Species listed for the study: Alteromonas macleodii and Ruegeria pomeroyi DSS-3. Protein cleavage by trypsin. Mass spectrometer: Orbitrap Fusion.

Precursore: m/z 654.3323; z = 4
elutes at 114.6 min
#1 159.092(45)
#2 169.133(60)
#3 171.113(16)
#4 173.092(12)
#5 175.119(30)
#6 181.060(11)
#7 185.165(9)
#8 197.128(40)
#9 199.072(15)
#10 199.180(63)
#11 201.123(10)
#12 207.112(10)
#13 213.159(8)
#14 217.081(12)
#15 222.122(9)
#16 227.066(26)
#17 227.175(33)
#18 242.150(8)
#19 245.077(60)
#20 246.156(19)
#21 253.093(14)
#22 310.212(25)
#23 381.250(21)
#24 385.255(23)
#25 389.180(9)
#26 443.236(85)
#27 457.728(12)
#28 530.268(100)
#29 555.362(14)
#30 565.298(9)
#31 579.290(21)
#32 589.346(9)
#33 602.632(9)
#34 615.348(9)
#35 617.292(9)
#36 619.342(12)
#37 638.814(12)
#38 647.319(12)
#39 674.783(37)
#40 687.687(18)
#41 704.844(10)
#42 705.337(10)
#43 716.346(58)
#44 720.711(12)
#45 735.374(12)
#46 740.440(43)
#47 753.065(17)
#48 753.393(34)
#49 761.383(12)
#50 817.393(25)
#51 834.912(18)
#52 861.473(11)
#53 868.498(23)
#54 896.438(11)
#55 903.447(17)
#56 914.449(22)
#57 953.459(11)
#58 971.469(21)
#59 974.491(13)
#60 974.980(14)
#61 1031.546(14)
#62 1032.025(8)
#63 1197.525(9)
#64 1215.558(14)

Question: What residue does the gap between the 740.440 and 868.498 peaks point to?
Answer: The spacing comes out at 128.058. That corresponds to glutamine (Q), residue mass 128.059.

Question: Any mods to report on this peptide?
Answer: Yes, it is modified: carbamidomethylation on C14.

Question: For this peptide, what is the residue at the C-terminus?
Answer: Arginine (R).

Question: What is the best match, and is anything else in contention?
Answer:
1) EDIPVLAAHFIDQC[+57.0215]HQGQGLPLR (prob. 99%)

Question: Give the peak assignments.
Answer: y1 +R at 175.119; y3 +PL at 385.255; y5 +GL at 555.362; y7 +GQ at 740.440; y8 +Q at 868.498; y11 2+ +QC[+57.0215]H at 647.319; y12 2+ +D at 704.844; y13 2+ +I at 761.383; y14 2+ +F at 834.912; y15 2+ +H at 903.447; y15 3+ at 602.632; y17 2+ +AA at 974.491; y18 3+ +L at 687.687; y19 3+ +V at 720.711; y20 3+ +P at 753.065; b2 +ED at 245.077; y11-NH3 2+ at 638.814; b2-H2O at 227.066; a2 at 217.081; internal IPV at 310.212; internal PVLA at 381.250; internal PVLAAH at 589.346; y20 3+ 13C at 753.393
Probably co-isolated: LLTASFLDEGPTWSPNGR, charge 3, m/z 654.33; its peaks: b2 at 227.175; y4 at 443.236; y5 at 530.268; y6 at 716.346; y7 at 817.393; b8 at 861.473; y8 at 914.449; y9 at 971.469